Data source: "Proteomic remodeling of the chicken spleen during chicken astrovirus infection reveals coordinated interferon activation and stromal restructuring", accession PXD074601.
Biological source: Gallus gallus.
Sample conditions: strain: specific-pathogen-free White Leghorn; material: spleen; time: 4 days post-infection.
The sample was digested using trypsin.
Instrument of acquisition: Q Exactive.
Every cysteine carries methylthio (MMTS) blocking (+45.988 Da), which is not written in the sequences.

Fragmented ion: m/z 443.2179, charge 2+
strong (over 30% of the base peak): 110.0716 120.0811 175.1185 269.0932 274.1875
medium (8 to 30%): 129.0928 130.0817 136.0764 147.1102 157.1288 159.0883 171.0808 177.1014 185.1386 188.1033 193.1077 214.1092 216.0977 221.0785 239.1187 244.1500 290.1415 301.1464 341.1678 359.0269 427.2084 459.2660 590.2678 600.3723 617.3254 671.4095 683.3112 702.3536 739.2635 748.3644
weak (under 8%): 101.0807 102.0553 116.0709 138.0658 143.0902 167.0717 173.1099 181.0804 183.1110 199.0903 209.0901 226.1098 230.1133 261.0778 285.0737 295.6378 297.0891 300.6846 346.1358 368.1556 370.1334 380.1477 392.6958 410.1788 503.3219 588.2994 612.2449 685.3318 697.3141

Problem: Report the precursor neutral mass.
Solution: Mass (neutral) 884.421 Da, computed as (m/z − 1.00728) × 2.

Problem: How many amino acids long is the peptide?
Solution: 7 residues.

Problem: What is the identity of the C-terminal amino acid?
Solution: Arginine, written R.

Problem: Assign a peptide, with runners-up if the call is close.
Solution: HMEVDVR (fairly confident, 95%)

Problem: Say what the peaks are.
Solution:
- 102.0553: immonium E
- 110.0716: immonium H
- 175.1185: y(1)
- 274.1875: y(2)
- 612.2449: b(5)
- 617.3254: y(5)
- 748.3644: y(6)